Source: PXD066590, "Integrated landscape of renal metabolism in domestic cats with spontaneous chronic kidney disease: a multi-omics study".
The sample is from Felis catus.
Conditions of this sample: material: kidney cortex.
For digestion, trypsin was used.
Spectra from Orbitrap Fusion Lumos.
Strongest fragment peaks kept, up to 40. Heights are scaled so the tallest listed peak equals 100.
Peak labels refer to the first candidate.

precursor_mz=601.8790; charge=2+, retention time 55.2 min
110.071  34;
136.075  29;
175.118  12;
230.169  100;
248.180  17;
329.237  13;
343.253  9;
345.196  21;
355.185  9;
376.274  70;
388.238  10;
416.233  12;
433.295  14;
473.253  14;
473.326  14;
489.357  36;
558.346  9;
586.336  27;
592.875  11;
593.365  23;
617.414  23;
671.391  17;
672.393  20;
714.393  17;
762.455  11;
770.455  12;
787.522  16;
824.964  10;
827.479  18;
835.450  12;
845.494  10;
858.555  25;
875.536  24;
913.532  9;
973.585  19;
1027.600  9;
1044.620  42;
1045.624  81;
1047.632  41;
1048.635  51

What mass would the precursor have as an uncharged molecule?
In daltons, 1201.743, from (m/z − 1.00728) × 2.

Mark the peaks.
y1 +K(tmt) at 376.274, y2 +L at 489.357, y3 +Q at 617.414, y5 +GI at 787.522, y6 +A at 858.555, b1 +(tmt)-D at 345.196, b2 +A at 416.233, b3 +G at 473.253, b4 +I at 586.336, b5 +Q at 714.393, b6 +L at 827.479, a2 at 388.238, a4 at 558.346, precursor-H2O++ at 592.875, precursor-NH3++ at 593.365, intact tag at 230.169

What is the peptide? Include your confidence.
(tmt)-DAGIQLK(tmt), probability 0.99

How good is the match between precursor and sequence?
Since the calculated m/z is 601.8791, the error works out to -0.1 ppm.

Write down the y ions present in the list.
y1, y2, y3, y5 and y6.

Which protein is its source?
Uteroglobin (SCGB1A1, A0ABI8ARN2), residues 57 to 63.